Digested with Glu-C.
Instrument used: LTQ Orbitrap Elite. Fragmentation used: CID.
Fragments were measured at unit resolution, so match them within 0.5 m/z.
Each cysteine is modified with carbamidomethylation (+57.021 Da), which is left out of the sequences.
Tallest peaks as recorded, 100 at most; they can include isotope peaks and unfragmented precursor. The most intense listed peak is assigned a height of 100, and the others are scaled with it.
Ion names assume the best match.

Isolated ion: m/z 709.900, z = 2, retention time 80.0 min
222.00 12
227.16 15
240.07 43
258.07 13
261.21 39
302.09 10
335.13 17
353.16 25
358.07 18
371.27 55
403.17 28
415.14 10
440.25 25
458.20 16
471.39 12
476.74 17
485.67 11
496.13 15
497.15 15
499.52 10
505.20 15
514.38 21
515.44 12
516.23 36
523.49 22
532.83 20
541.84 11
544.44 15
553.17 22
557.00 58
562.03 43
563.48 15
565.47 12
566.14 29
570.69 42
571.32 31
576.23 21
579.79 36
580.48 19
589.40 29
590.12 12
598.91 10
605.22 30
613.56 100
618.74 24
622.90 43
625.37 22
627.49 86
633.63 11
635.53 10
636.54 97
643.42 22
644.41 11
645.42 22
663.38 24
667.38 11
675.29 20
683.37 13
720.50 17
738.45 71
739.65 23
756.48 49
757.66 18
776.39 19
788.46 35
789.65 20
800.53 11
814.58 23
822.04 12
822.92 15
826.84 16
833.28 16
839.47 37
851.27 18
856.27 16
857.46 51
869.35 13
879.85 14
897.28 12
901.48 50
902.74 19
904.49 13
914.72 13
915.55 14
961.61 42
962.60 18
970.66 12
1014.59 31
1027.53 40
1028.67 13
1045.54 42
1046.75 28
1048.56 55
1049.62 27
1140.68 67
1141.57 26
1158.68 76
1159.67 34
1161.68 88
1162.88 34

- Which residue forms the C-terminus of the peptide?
  Glutamate, E.

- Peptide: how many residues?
  Residue count: 13.

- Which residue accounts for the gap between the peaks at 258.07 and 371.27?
  Gap: 113.20 | Match: leucine or isoleucine (L/I) | Residue mass: 113.08

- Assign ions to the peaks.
  261.21: y2, 505.20: y4, 663.38: y6, 776.39: y7, 904.49: y8, 961.61: y9, 1048.56: y10, 1161.68: y11, 258.07: b2, 371.27: b3, 458.20: b4, 643.42: b6, 756.48: b7, 857.46: b8, 1045.54: b10, 1158.68: b11, 240.07: b2-H2O, 353.16: b3-H2O, 440.25: b4-H2O, 625.37: b6-H2O, 738.45: b7-H2O, 1140.68: b11-H2O, 636.54: b12++ or y12-H2O++, 645.42: y12++ or y6-H2O, 644.41: b6 M+1, 757.66: b7 M+1, 962.60: y9 M+1, 1049.62: y10 M+1, 1141.57: b11-H2O M+1, 1159.67: b11 M+1, 1162.88: y11 M+1

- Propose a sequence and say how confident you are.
  EKLSGKITGMLLE
Est. probability: 99%

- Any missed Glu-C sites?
  1 left uncut: after E1.

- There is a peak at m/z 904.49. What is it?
  The annotation at m/z 904.49 is y8, which stands for the last 8 residues (KITGMLLE), charge 1+.

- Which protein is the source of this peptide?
  Polyadenylate-binding protein, cytoplasmic and nuclear (pab1, P31209), residues 602 to 614.